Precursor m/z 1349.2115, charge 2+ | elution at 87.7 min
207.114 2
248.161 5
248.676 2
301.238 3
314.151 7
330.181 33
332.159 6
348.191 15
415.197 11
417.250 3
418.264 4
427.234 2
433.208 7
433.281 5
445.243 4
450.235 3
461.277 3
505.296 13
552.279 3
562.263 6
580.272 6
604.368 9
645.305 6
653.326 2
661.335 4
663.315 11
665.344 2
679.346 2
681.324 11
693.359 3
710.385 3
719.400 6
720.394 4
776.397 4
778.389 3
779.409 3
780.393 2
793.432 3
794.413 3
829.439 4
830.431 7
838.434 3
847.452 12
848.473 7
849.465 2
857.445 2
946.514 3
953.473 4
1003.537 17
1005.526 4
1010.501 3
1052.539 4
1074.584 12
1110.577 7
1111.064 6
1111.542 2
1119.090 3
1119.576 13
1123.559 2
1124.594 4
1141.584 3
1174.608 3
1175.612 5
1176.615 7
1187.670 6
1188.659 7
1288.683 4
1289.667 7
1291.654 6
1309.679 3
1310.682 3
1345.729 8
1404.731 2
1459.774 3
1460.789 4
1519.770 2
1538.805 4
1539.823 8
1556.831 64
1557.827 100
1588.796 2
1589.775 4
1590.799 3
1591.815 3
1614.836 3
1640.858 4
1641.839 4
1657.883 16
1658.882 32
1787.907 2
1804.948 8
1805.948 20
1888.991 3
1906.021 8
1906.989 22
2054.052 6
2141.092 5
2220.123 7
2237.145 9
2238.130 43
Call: LSFLPSFTFTPNGTLAGVQDVSGITK [high, 99%]
PTMs: none | Molecular formula: C124H193N29O38 | Calculated monoisotopic mass: 2696.4061 Da | Matched intensity: 57% | Bond coverage: 18 of 25 | Protein match: Multidrug resistance protein, FusA/NodT family (PBR_1678, D8DVS0) | Residues: 102-127 | Protein's organism: Segatella baroniae | Observed mass: 2696.408 Da
Identified fragments:
1557.827	y16+ iso1
1556.831	y16+
330.181	b3-H2O+
1003.537	y10+
1657.883	y17+
348.191	b3+
505.296	y5+
847.452	y8+
1074.584	y11+
681.324	internal PSFTFT
604.368	y6+
2237.145	y22+
1906.021	y19+
1804.948	y18+
1539.823	y16-NH3+
1345.729	y14+
433.208	internal PSFT
314.151	internal PSF-H2O
2220.123	y22-NH3+
1110.577	y22-NH3++
830.431	y8-NH3+
1187.670	y12+
332.159	internal PSF
719.400	y7+
1175.612	y23++
248.161	y2+
433.281	a4+
1538.805	y16-H2O+
445.243	internal SFLP
418.264	y4+
1460.789	y15+ iso1
829.439	y17++
1640.858	y17-NH3+
946.514	y9+
461.277	b4+
1888.991	y19-NH3+
1459.774	y15+
1119.090	y22++
1141.584	b10+
1787.907	y18-NH3+

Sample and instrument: The sample was taken from Segatella baroniae B14. Sample conditions: strain: B14; material: cells; medium: M2-B. The peptides come from proteins digested with trypsin. Mass spectrometer: Q Exactive HF. Fragmentation method: HCD.